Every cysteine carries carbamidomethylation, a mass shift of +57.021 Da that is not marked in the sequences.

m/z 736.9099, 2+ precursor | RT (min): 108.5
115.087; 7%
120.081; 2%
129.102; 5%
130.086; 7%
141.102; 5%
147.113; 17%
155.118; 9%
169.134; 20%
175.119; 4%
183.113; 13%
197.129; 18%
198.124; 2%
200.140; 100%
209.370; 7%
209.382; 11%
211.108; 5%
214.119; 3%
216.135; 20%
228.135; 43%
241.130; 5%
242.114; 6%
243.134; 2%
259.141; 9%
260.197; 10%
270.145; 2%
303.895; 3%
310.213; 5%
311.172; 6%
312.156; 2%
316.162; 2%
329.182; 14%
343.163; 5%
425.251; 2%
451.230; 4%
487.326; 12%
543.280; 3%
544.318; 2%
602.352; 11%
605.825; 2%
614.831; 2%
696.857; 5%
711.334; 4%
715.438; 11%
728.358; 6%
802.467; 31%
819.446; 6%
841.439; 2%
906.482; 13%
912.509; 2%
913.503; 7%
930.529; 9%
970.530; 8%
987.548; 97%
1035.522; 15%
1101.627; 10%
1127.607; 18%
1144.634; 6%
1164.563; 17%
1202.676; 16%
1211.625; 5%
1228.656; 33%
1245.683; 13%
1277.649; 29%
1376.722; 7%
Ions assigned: 200.140 = a2 | 987.548 = y9 | 228.135 = b2 | 1228.656 = y11-NH3 | 802.467 = y7 | 1127.607 = y10-NH3 | 147.113 = y1 | 329.182 = b3 | 1245.683 = y11 | 487.326 = y4 | 602.352 = y5 | 715.438 = y6 | 260.197 = y2 | 259.141 = internal TR(cit) | 930.529 = y8 | 970.530 = y9-NH3 | 130.086 = y1-NH3 | 913.503 = y8-NH3 | 311.172 = b3-H2O | 1144.634 = y10 | 129.102 = y1-H2O | 241.130 = internal TR(cit)-H2O | 211.108 = b2-NH3 | 343.163 = internal LDN | 316.162 = internal TR(cit)G | 614.831 = y11-NH3 2+ | 312.156 = b3-NH3 | 912.509 = y8-H2O
Peptide: NITR(cit)GQSLDNLIK
Confidence: 99%
Mods: citrullination on R4
Molecular formula: C62H109N19O22
Calculated monoisotopic mass: 1471.7995 Da
Bond coverage: 10 of 12
From protein: Sciellin (SCEL, O95171)
Location: 383-395
Measured neutral mass: 1471.805 Da
Likely co-fragmented peptide: PVLEESFQQLQR/2 at m/z 737.39, with 175.119 = y1 | 197.129 = b2 | 310.213 = b3 | 544.318 = y4 | 819.446 = y6 | 906.482 = y7 | 1035.522 = y8 | 1164.563 = y9 | 1277.649 = y10 | 1376.722 = y11

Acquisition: Material from Homo sapiens was analysed. Sample conditions: material: stimulated saliva; extract: LysC and trypsin digest; method: nano-LC C18 reversed phase, Q Exactive HF, top12 DDA HCD. The proteins were cleaved with trypsin. The experiment used HCD for fragmentation.